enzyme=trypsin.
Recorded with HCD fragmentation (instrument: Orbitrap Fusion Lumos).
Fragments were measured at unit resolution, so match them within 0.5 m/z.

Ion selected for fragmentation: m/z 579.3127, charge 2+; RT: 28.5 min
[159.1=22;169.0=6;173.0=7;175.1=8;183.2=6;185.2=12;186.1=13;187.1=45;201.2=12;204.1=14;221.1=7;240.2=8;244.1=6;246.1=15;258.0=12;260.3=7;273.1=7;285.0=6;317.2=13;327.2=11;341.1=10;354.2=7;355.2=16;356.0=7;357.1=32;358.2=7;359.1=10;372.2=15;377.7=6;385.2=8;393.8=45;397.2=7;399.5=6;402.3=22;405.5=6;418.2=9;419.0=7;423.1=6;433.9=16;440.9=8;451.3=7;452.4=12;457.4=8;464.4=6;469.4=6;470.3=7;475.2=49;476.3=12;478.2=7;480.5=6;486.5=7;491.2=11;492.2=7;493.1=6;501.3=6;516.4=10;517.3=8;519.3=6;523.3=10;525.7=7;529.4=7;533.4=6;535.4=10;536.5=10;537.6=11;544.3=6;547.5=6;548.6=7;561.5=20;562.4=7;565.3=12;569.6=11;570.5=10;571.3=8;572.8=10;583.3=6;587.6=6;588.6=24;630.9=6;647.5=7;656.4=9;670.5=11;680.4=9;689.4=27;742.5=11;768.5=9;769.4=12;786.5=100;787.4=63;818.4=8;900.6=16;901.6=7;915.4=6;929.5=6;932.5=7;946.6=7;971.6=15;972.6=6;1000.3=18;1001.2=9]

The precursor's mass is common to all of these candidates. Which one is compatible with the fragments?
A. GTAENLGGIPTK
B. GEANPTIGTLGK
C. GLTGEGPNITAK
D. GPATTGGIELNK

B - GEANPTIGTLGK. Count the b and y ions that match: 4 for A, 17 for B, 0 for C and 2 for D.

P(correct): 0.99
Matched peaks: 159.1 a(2)+, 169.0 b(2)-H2O+, 186.1 y(2)-H2O+, 187.1 b(2)+, 204.1 y(2)+, 240.2 b(3)-H2O+, 258.0 b(3)+, 317.2 y(3)+, 354.2 b(4)-H2O+, 355.2 b(4)-NH3+, 372.2 b(4)+, 393.8 y(8)++, 418.2 y(4)+, 451.3 b(5)-H2O+, 469.4 b(5)+, 475.2 y(5)+, 476.3 y(5)+ M+1, 588.6 y(6)+, 689.4 y(7)+, 768.5 y(8)-H2O+, 769.4 y(8)-NH3+, 786.5 y(8)+, 787.4 y(8)+ M+1, 900.6 y(9)+, 901.6 y(9)+ M+1, 971.6 y(10)+, 972.6 y(10)+ M+1